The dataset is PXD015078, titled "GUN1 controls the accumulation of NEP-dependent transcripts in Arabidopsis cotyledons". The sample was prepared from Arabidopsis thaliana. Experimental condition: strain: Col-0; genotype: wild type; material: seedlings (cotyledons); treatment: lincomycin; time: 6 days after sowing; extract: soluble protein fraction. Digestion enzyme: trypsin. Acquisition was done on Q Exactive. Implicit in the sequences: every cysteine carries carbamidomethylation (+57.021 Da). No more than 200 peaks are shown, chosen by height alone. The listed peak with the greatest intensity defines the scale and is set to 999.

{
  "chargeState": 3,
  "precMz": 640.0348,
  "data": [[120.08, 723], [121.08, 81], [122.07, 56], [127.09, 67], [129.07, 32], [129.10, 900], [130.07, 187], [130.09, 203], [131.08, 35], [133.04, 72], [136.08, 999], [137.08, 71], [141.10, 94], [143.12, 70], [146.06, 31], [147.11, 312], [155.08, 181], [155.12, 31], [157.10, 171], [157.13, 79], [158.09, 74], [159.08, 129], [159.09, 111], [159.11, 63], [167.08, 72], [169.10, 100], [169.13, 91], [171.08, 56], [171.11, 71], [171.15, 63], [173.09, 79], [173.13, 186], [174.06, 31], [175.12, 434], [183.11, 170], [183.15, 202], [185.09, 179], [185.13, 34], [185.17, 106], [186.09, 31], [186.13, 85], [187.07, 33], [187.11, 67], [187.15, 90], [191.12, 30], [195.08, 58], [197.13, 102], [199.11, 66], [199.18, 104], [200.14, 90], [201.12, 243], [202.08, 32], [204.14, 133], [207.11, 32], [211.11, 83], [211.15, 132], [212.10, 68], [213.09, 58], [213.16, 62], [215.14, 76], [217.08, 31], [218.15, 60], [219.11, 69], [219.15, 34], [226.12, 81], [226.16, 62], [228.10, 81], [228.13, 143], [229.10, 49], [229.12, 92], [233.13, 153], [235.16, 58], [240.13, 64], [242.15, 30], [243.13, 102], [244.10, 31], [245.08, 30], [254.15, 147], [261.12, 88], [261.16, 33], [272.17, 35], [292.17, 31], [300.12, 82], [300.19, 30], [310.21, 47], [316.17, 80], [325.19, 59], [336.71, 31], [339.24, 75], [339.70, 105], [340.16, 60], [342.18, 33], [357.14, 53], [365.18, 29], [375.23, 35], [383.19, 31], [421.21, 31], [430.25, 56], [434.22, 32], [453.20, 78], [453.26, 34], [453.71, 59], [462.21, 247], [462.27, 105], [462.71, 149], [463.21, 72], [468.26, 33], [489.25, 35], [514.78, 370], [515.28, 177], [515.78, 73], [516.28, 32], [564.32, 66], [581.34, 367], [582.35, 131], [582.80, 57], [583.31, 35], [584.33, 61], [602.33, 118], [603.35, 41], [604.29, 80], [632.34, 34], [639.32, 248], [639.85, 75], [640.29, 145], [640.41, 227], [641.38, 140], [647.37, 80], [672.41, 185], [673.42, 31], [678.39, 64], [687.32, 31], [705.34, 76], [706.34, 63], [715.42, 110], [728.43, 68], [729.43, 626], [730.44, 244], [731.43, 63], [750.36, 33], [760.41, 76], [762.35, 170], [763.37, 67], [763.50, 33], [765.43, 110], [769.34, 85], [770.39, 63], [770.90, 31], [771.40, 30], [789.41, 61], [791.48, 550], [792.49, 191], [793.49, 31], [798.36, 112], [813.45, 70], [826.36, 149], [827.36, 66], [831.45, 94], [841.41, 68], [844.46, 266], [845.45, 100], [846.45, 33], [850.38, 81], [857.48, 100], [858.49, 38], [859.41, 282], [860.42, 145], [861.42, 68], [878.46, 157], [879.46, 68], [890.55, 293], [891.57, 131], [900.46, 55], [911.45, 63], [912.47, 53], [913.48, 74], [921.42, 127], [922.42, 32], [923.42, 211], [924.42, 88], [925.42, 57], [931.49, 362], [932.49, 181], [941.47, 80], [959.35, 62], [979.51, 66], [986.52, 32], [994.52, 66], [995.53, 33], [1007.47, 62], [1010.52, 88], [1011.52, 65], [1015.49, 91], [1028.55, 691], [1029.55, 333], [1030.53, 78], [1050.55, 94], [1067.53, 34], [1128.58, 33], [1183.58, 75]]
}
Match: KPQNLPIVPSDGPISTVR 99%
PTMs: none
Theoretical neutral mass: 1917.0684 Da
Precursor mass error: +7.4 ppm
Explained intensity: 30%
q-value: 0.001
Specificity: one end was not made by the enzyme
Assigned peaks: y10 (1028.55); y7 (729.43); b7 (791.48); y1 (175.12); y10++ (514.78); b5 (581.34); y9 (931.49); y10 isotope (1029.55); b8 (890.55); y8 (844.46); y7 isotope (730.44); b7 isotope (792.49); y6 (672.41); y9 isotope (932.49); y10++ isotope (515.28); b5 isotope (582.35); b6++ (339.70); y4 (462.27); b3-NH3++ (169.10); y10-H2O (1010.52); internal PSD (300.12); b4-NH3++ (226.12); y9-H2O (913.48); y1-NH3 (158.09); y10++ 2nd isotope (515.78); y11++ (564.32); b6 (678.39); b2 (226.16); internal PQN (340.16); internal NLP (325.19); internal PSDG (357.14); internal PIV (310.21); y3 (375.23); b4 (468.26); y10++ 3rd isotope (516.28); internal DGPI (383.19); b7 2nd isotope (793.49); y6++ (336.71); y6 isotope (673.42)